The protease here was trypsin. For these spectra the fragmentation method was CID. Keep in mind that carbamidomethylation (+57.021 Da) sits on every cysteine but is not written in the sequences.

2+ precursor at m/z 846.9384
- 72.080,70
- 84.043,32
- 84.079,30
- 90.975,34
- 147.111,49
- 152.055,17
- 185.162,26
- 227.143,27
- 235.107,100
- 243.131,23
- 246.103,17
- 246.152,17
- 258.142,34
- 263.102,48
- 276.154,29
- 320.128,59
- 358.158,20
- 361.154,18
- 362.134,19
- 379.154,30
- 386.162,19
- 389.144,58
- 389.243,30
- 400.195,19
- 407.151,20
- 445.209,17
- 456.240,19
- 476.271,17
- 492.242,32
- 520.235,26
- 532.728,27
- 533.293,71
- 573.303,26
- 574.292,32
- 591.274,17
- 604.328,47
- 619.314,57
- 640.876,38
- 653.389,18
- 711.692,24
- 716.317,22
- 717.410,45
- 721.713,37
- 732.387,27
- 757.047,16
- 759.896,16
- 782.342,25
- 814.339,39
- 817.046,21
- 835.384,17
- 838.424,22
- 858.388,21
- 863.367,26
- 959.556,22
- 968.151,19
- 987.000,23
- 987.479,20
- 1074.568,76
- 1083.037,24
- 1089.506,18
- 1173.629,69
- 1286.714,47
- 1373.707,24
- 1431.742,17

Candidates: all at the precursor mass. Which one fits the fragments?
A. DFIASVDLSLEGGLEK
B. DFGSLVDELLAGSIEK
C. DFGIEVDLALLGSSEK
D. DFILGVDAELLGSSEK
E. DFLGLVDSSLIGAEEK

Which one? B, DFGSLVDELLAGSIEK. The b and y ions that match come to 4 for A, 17 for B, 4 for C, 4 for D and 4 for E.

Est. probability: 0.99
Fragment assignments: 147.111 (y1); 276.154 (y2); 389.243 (y3); 476.271 (y4); 533.293 (y5); 604.328 (y6); 717.410 (y7); 959.556 (y9); 1074.568 (y10); 1173.629 (y11); 1286.714 (y12); 263.102 (b2); 320.128 (b3); 407.151 (b4); 520.235 (b5); 619.314 (b6); 863.367 (b8); 258.142 (y2-H2O); 389.144 (b4-H2O); 716.317 (b7-H2O); 235.107 (a2); 492.242 (a5); 835.384 (a8); 838.424 (prec-NH3^2+); 243.131 (internal EL); 358.158 (internal DEL); 72.080 (imm V); 84.043 (imm E-H2O); 84.079 (imm K-NH3)